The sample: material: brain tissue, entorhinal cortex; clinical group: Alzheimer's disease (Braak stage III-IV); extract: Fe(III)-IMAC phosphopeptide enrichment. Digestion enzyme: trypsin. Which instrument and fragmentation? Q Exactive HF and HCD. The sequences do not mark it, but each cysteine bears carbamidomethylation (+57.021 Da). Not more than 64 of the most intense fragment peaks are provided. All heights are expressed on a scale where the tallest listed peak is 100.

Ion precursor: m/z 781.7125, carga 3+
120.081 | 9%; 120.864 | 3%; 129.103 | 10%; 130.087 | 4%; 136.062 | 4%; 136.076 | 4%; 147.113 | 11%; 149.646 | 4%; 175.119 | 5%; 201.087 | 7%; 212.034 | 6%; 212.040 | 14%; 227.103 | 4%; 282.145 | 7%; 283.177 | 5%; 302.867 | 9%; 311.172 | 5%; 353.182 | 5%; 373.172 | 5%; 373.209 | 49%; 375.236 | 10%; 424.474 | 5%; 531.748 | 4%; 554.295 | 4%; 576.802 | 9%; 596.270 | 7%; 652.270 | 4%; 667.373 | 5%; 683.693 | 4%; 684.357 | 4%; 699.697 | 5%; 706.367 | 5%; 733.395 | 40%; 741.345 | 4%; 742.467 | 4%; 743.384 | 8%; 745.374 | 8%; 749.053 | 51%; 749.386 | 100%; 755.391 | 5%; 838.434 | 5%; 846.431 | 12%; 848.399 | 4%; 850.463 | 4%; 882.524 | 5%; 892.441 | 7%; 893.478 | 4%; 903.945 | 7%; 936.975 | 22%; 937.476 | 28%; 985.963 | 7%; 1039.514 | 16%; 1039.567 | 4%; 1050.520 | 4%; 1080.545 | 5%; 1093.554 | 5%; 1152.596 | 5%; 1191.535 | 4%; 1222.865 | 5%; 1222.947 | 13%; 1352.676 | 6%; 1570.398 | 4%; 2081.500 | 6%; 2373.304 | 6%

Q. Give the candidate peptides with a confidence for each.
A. AGS[Phospho]LKDPEIAELFFKEDPEK
ID confidence: 0.99
Lower-ranked matches: none close

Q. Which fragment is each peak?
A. 120.081: imm. F | 129.103: y1-H2O+ | 130.087: y1-NH3+ | 147.113: y1+ | 201.087: internal AE | 227.103: internal PE | 311.172: b4-H3PO4+ | 373.172: internal KED | 373.209: y3+ | 531.748: b10++ | 554.295: b6-H3PO4+ | 576.802: y9++ | 596.270: b11++ | 652.270: b6+ | 745.374: y6+ | 749.053: prec-H3PO4+++ | 749.386: prec-H3PO4+++ iso1 | 846.431: y14++ | 892.441: y7+ | 893.478: b9-H3PO4+ | 903.945: y15++ | 936.975: b17-H3PO4++ | 937.476: b17-H3PO4++ iso1 | 985.963: b17++ | 1039.514: y8+ | 1093.554: b11-H3PO4+ | 1152.596: y9+ | 1191.535: b11+ | 1352.676: y11+